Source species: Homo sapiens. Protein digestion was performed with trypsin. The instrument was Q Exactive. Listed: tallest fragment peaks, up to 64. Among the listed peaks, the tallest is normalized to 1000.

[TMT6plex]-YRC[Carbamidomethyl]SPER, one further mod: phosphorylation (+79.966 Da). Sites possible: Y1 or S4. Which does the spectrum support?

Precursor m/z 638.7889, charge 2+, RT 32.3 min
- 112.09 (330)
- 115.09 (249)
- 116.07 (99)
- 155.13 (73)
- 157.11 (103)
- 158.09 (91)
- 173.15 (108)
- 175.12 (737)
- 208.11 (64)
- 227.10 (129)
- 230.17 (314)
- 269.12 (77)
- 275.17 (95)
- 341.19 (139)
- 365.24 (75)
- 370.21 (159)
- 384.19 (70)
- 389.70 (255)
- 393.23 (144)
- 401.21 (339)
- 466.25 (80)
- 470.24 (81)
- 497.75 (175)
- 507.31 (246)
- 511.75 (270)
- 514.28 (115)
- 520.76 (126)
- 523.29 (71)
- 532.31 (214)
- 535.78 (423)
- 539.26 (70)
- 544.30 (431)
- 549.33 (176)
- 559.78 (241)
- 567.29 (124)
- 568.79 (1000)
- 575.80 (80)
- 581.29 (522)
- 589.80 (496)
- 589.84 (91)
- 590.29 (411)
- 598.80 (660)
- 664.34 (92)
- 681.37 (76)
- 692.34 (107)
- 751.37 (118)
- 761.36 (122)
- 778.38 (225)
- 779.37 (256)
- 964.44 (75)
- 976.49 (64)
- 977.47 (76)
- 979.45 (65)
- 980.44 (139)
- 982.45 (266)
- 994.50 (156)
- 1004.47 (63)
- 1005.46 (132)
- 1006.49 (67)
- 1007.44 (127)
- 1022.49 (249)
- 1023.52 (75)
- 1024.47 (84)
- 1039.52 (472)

A fit to b1 at 393.23 and b2 at 549.33 is obtained with S4 and not with Y1. The position is S4, as in [TMT6plex]-YRC[Carbamidomethyl]S[Phospho]PER.

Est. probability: 99%
Peak labels: 112.09 immonium R-NH3 | 157.11 y1-H2O | 158.09 y1-NH3 | 175.12 y1 | 230.17 tag ion | 365.24 a1 | 384.19 y3-NH3 | 389.70 b4-H3PO4++ | 393.23 b1 | 401.21 y3 | 470.24 y4-H3PO4 | 532.31 b2-NH3 | 549.33 b2 | 589.80 p-H3PO4++ | 681.37 a3 | 692.34 b3-NH3 | 778.38 b4-H3PO4 | 1004.47 b6-H3PO4